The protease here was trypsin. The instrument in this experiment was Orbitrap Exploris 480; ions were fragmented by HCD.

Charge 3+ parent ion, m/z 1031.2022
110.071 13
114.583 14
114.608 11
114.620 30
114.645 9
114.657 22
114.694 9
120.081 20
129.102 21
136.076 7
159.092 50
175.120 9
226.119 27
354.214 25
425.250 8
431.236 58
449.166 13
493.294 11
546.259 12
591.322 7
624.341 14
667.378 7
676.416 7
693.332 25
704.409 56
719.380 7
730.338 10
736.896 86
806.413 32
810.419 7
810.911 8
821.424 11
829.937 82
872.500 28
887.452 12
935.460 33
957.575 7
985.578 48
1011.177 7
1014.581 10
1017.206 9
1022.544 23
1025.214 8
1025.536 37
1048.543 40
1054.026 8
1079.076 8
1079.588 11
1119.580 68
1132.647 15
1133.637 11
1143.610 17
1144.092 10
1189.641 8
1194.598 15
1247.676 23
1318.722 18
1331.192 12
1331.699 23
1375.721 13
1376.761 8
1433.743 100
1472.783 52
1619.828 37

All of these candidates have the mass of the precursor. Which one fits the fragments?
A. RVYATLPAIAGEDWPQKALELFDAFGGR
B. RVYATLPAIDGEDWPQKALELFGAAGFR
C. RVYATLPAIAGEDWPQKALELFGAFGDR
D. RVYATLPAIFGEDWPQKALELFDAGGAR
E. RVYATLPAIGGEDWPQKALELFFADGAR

Answer: D
The b and y ions that match come to 8 for A, 8 for B, 8 for C, 31 for D and 8 for E.

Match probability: 99%
Identified fragments: 1433.743 [b13], 736.896 [y14++], 829.937 [y15++], 1119.580 [y11], 431.236 [y5], 704.409 [b6], 1472.783 [y14], 159.092 [imm(W)], 985.578 [b9], 1048.543 [y10], 1025.536 [p-NH3+++], 1619.828 [b14], 935.460 [y9], 806.413 [y8], 872.500 [b8], 226.119 [internal-PQ], 693.332 [y7], 354.214 [internal-PQK], 1331.699 [b23++ isotope], 1247.676 [y12], 1022.544 [b18++], 120.081 [b2-NH3++], 1318.722 [b12], 1143.610 [b20++], 1194.598 [y22++], 1132.647 [b10], 624.341 [y12++], 449.166 [internal-FGED], 1375.721 [y13], 546.259 [y6], 1331.192 [b23++], 887.452 [y16++], 821.424 [y15-NH3++], 493.294 [b9++], 175.120 [y1], 425.250 [internal-PQKA], 1054.026 [y19++], 1025.214 [p-H2O+++], 1079.076 [b19++], 591.322 [b5], 667.378 [internal-PQKALE], 136.076 [imm(Y)], 810.419 [b14++], 676.416 [a6]